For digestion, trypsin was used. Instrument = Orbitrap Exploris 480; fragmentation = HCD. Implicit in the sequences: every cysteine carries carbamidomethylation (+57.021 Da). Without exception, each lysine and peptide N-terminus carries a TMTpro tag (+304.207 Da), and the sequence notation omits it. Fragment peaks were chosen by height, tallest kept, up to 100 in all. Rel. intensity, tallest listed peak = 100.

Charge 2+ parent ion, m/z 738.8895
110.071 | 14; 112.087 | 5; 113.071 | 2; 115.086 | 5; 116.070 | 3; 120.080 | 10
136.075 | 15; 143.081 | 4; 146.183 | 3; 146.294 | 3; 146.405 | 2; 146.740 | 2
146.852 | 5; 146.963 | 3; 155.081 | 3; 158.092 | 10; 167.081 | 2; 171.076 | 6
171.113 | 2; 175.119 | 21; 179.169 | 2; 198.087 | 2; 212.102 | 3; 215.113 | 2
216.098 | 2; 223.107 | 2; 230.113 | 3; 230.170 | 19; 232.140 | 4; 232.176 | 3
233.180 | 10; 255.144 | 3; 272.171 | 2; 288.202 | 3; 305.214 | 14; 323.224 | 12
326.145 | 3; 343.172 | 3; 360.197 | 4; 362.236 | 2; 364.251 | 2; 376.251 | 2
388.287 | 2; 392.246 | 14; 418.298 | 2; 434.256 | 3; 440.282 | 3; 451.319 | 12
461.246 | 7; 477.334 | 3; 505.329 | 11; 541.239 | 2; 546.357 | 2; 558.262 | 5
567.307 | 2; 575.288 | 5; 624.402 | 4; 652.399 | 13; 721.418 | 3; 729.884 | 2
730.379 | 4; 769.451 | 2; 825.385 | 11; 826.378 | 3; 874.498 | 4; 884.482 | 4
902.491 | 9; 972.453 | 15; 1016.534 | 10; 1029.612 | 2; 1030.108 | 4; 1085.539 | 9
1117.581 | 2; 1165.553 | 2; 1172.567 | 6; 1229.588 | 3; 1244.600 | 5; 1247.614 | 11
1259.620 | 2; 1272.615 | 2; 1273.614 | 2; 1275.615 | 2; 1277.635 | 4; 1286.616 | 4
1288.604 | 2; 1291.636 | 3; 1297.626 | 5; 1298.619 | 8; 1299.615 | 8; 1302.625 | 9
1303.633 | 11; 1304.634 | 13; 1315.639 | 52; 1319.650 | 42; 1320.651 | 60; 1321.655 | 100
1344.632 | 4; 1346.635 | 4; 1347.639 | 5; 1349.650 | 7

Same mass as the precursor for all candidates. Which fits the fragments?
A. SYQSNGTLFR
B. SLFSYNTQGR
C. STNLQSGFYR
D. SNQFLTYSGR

B = SLFSYNTQGR.

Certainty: 99%
Fragment assignments: 175.119 y1, 232.140 y2, 360.197 y3, 461.246 y4, 575.288 y5, 825.385 y7, 972.453 y8, 1085.539 y9, 392.246 b1, 505.329 b2, 652.399 b3, 902.491 b5, 1016.534 b6, 1117.581 b7, 158.092 y1-NH3, 215.113 y2-NH3, 343.172 y3-NH3, 558.262 y5-NH3, 721.418 b4-H2O, 884.482 b5-H2O, 364.251 a1, 477.334 a2, 624.402 a3, 874.498 a5, 729.884 precursor-H2O++, 730.379 precursor-NH3++, 112.087 immonium R-NH3, 120.080 immonium F, 136.075 immonium Y, 305.214 cleaved tag